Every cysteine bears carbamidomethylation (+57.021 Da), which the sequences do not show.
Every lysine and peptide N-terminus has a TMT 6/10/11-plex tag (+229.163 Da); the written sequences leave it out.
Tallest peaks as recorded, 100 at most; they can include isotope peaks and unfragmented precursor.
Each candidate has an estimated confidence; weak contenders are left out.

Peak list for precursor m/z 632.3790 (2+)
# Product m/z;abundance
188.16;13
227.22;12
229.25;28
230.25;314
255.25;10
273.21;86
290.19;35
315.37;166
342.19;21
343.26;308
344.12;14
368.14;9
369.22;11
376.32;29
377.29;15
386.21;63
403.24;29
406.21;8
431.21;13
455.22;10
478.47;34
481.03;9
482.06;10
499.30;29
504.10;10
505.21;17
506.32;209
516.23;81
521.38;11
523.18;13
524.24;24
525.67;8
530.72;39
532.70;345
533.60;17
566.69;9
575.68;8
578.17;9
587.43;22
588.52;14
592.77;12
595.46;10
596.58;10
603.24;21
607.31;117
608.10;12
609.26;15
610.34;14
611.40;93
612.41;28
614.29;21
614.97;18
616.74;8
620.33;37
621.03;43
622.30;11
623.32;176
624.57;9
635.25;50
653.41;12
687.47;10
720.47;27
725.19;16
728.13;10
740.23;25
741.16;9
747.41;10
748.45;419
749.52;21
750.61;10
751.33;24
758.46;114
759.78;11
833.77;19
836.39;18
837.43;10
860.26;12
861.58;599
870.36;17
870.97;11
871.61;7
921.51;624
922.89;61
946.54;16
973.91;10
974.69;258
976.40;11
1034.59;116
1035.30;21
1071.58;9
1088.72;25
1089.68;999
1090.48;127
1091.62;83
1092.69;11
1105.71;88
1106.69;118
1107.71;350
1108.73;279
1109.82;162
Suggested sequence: IYEILIDR (fairly confident); else IYEIIIDR (doubtful)
The sequence fits with Ile and with Leu.
Modified residues: only the fixed ones | Molecular formula: C56[13C]4H99N12[15N]O16 | Explained intensity: 61% | Cleavages seen: 7 of 7 | Observed mass: 1262.743 Da | Residues the ladder does not order: none
Labelled peaks under the best match: y2 at 290.19, y3 at 403.24, y4 at 516.23, y6 at 758.46, y7 at 921.51, b1 at 343.26, b2 at 506.32, b3 at 635.25, b4 at 748.45, b5 at 861.58, b6 at 974.69, b7 at 1089.68, y2-NH3 at 273.21, y3-NH3 at 386.21, y4-NH3 at 499.30, y5-H2O at 611.40, a2 at 478.47, a3 at 607.31, a4 at 720.47, y5²⁺ or a1 at 315.37, precursor-H2O²⁺ at 623.32, b4 13C at 749.52, b7 13C at 1090.48

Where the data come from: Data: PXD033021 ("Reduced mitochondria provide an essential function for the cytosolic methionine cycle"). The sample was sourced from Paratrimastix pyriformis. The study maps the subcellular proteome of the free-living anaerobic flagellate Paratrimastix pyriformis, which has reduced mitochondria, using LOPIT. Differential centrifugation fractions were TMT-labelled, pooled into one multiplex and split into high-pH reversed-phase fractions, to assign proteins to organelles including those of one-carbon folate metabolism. Sample details: material: cells; tmt channels: differential centrifugation subcellular fractions (LOPIT). Peptides were generated by digestion with trypsin. Mass spectrometer Orbitrap Fusion, fragmentation CID. Low-resolution MS/MS; allow 0.5 m/z on fragment masses.